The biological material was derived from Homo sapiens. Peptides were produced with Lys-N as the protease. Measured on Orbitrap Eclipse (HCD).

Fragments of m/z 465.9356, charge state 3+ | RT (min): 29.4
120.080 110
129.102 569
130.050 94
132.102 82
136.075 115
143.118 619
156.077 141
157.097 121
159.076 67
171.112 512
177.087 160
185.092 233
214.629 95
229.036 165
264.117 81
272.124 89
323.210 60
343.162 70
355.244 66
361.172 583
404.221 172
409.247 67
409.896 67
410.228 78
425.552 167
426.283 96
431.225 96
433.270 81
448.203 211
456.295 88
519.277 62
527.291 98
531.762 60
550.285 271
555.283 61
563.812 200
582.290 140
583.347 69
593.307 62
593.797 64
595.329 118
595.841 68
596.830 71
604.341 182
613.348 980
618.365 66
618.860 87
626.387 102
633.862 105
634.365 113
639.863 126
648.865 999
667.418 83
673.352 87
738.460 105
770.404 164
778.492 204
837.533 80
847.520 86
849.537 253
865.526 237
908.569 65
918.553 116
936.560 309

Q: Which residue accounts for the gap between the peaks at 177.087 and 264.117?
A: They sit 87.030 apart, and that matches serine (S) (residue mass 87.032).

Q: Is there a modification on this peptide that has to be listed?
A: None to report.

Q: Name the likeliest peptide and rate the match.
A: VAVVRTPPKSPSSA (prob. 0.99)

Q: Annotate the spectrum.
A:
177.087 → y2
264.117 → y3
361.172 → y4
448.203 → y5
673.352 → y7
770.404 → y8
563.812 → y11²⁺
613.348 → y12²⁺
648.865 → y13²⁺
171.112 → b2
159.076 → y2-H2O
343.162 → y4-H2O
604.341 → y12-H2O²⁺
639.863 → y13-H2O²⁺
143.118 → a2
157.097 → internal SP-CO
185.092 → internal SP
272.124 → internal SPS
355.244 → internal VVR
426.283 → internal AVVR
456.295 → internal VVRT

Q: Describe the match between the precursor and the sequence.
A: Taking 465.9367 as the calculated m/z, the error equals -2.3 ppm.

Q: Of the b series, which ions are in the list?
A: b2.

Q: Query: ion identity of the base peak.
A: mz=648.865; ion=y13²⁺; description=the last 13 residues (AVVRTPPKSPSSA), charge 2+